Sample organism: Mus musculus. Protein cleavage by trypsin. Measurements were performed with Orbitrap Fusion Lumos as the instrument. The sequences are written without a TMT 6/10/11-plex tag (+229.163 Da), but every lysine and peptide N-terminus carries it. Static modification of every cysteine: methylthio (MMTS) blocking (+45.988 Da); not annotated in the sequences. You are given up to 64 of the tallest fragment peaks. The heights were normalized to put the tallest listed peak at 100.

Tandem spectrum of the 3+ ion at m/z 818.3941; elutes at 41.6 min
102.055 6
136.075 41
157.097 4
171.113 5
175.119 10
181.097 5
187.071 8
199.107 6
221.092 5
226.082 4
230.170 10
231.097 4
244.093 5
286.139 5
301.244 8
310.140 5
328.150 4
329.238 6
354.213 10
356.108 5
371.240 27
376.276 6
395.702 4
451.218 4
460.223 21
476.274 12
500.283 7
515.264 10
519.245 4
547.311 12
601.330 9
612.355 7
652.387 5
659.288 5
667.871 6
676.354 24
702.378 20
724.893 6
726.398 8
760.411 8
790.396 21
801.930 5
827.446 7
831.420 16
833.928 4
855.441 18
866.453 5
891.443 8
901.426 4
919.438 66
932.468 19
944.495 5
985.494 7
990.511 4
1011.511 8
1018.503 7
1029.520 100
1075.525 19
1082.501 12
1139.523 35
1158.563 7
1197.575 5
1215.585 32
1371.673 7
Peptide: VM(+15.99)AENEYGVGEPTETTEPVR (prob. 0.99)
Molecular formula: C101[13C]4H166N25[15N]O39S
Calculated monoisotopic mass: 2452.1631 Da
Error: -1.1 ppm
Intensity explained: 87%
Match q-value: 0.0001
Taxon: Mus musculus
Measured neutral mass: 2452.160 Da
Order not shown by the fragments: P18-V19
Assigned peaks: 175.119 is y1+ +R, 371.240 is y3+ +PV, 500.283 is y4+ +E, 601.330 is y5+ +T, 702.378 is y6+ +T, 831.420 is y7+ +E, 932.468 is y8+ +T, 1029.520 is y9+ +P, 515.264 is y9++, 1158.563 is y10+ +E, 1215.585 is y11+ +G, 1371.673 is y13+ +GV, 329.238 is b1+ +V, 476.274 is b2+ +M(+15.99), 547.311 is b3+ +A, 676.354 is b4+ +E, 790.396 is b5+ +N, 919.438 is b6+ +E, 1082.501 is b7+ +Y, 1139.523 is b8+ +G, 354.213 is y3-NH3+, 1011.511 is y9-H2O+, 1197.575 is y11-H2O+, 612.355 is b4-CH4SO+, 726.398 is b5-CH4SO+, 855.441 is b6-CH4SO+, 901.426 is b6-H2O+, 1018.503 is b7-CH4SO+, 1075.525 is b8-CH4SO+, 301.244 is a1+, 891.443 is a6+, 157.097 is int. GV, 171.113 is int. PT-CO, 181.097 is int. PT-H2O, 187.071 is int. GE, 199.107 is int. PT, 221.092 is int. YG, 226.082 is int. EN-H2O, 231.097 is int. TE, 244.093 is int. EN, 286.139 is int. VGE, 310.140 is int. EPT-H2O, 328.150 is int. EPT, 659.288 is int. PTETTE, 102.055 is imm. E, 136.075 is imm. Y, 230.170 is cleaved tag